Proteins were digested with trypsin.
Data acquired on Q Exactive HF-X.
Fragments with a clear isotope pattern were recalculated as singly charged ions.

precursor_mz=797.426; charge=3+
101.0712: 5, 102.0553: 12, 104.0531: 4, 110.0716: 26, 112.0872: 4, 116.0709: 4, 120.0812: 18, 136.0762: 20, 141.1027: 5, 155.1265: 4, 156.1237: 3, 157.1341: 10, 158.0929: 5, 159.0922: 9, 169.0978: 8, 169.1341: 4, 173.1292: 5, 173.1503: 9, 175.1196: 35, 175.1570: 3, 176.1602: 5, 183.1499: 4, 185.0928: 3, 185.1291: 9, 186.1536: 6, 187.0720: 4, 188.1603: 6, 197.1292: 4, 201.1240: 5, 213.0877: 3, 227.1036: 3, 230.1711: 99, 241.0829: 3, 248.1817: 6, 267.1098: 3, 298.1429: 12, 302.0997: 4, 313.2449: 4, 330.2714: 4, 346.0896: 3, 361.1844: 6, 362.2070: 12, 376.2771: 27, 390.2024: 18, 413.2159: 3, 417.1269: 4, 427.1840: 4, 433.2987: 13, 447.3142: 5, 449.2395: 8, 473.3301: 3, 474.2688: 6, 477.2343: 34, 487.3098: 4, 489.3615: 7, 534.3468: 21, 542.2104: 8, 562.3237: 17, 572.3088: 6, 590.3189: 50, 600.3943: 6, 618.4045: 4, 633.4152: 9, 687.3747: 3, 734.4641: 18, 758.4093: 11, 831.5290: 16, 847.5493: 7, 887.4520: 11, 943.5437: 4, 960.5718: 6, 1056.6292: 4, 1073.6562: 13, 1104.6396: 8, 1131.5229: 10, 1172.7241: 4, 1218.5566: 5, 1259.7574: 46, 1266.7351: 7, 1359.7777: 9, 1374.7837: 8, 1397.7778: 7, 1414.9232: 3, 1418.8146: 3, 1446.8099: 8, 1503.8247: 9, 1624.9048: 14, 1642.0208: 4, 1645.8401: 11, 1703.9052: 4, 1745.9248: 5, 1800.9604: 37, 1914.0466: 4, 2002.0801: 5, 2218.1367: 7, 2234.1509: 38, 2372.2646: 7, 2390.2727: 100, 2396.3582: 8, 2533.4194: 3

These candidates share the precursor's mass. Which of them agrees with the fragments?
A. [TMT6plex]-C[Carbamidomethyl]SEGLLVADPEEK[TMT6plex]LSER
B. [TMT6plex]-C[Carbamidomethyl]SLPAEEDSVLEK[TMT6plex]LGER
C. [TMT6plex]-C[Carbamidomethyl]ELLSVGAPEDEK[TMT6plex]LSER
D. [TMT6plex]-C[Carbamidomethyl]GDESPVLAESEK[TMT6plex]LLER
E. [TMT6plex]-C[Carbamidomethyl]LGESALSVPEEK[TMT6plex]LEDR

Result: B, [TMT6plex]-C[Carbamidomethyl]SLPAEEDSVLEK[TMT6plex]LGER.

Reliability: firm, 99%
Ion assignments: Imm-E = 102.0553, Imm-R-NH3 = 112.0872, y1-NH3 = 158.0929, y1 = 175.1196, intact tag = 230.1711, internal PAE = 298.1429, y3 = 361.1844, a1 = 362.2070, b1 = 390.2024, internal PAEE = 427.1840, a2 = 449.2395, y4 = 474.2688, b2 = 477.2343, internal PAEED = 542.2104, a3 = 562.3237, b3-H2O = 572.3088, b3 = 590.3189, internal LEK[TMT6plex] = 600.3943, b4 = 687.3747, b5 = 758.4093, y5 = 831.5290, b6 = 887.4520, y6-NH3 = 943.5437, y6 = 960.5718, y7-NH3 = 1056.6292, y7 = 1073.6562, b8 = 1131.5229, y8 = 1172.7241, b9 = 1218.5566, y9 = 1259.7574, y10 = 1374.7837, y11 = 1503.8247, y13 = 1703.9052, y14 = 1800.9604, y15 = 1914.0466, parent = 2390.2727